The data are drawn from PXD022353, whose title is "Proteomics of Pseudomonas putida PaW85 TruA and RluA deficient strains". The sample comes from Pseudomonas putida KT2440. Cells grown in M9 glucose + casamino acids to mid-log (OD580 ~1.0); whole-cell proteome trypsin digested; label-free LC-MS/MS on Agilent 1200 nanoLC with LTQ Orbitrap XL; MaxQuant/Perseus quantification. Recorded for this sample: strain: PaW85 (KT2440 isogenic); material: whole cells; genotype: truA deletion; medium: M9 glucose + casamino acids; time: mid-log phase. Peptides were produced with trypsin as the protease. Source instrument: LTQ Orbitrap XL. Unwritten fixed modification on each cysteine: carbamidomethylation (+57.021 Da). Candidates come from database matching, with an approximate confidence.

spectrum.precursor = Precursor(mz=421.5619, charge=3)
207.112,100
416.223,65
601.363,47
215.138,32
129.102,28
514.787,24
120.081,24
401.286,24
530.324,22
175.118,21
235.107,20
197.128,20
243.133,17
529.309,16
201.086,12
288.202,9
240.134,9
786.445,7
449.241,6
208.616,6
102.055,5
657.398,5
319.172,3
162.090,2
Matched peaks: 102.055 is imm E; 120.081 is imm F; 175.118 is y1; 207.112 is a2; 208.616 is y4^2; 215.138 is int. LE-CO; 235.107 is b2; 243.133 is int. LE; 319.172 is y3; 416.223 is y4; 449.241 is y8-H2O^2; 514.787 is y9^2; 529.309 is y5; 657.398 is y6; 786.445 is y7
First choice: SFLEEKLPGSR
Reliability: 0.99
Modified residues: none; Formula: C56H91N15O18; Theoretical neutral mass: 1261.6667 Da; Error: -2.2 ppm; Bonds covered: 7 of 10; Protein match: BolA family protein (ttg2F, Q88P89); Position in protein: 8-18; Species: Pseudomonas putida; Observed mass: 1261.664 Da; Order taken from the database: S1-F2, L3-E4, G9-S10